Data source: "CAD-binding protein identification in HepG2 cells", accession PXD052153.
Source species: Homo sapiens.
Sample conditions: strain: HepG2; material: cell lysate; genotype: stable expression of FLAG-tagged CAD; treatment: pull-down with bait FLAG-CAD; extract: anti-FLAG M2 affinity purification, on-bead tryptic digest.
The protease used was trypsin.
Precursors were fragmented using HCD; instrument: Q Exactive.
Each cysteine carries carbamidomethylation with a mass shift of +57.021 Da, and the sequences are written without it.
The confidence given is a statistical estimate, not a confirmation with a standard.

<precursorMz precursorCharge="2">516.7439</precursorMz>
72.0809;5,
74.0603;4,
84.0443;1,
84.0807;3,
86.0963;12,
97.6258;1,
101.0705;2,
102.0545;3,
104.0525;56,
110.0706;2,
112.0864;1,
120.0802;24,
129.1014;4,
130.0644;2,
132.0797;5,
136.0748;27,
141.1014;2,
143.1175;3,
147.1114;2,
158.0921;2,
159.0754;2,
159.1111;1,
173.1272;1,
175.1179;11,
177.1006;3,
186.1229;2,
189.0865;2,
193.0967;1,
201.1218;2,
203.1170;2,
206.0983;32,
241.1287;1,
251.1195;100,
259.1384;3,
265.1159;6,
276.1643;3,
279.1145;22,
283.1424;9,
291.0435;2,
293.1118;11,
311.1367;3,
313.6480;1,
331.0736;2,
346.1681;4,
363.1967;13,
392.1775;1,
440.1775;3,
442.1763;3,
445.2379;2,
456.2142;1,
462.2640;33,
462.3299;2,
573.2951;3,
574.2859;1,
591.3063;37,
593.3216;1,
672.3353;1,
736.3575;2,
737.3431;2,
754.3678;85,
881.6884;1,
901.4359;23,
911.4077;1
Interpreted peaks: [(175.1179, "y(1) +R"), (276.1643, "y(2) +T"), (363.1967, "y(3) +S"), (462.2640, "y(4) +V"), (591.3063, "y(5) +E"), (754.3678, "y(6) +Y"), (901.4359, "y(7) +F"), (279.1145, "b(2) +MF"), (442.1763, "b(3) +Y"), (158.0921, "y(1)-17"), (259.1384, "y(2)-17"), (346.1681, "y(3)-17"), (445.2379, "y(4)-17"), (573.2951, "y(5)-18"), (736.3575, "y(6)-18"), (737.3431, "y(6)-17"), (251.1195, "a(2)"), (189.0865, "ST internal"), (265.1159, "YE-28 internal"), (283.1424, "FY-28 internal"), (293.1118, "YE internal"), (311.1367, "FY internal"), (392.1775, "YEV internal"), (440.1775, "FYE internal"), (72.0809, "imm(V)"), (74.0603, "imm(T)"), (84.0443, "imm(E-18)"), (102.0545, "imm(E)"), (104.0525, "imm(M)"), (112.0864, "imm(R-17)"), (120.0802, "imm(F)"), (136.0748, "imm(Y)")]
Best match: MFYEVSTR
How sure: 0.99
Other candidates: nothing close
Modifications: none
Theoretical neutral mass: 1031.4746 Da
Precursor mass error: -1.3 ppm
Bond coverage: 7 of 7
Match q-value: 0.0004
Protein: Multifunctional protein CAD (CAD, P27708)
Species: Homo sapiens
Measured neutral mass: 1031.473 Da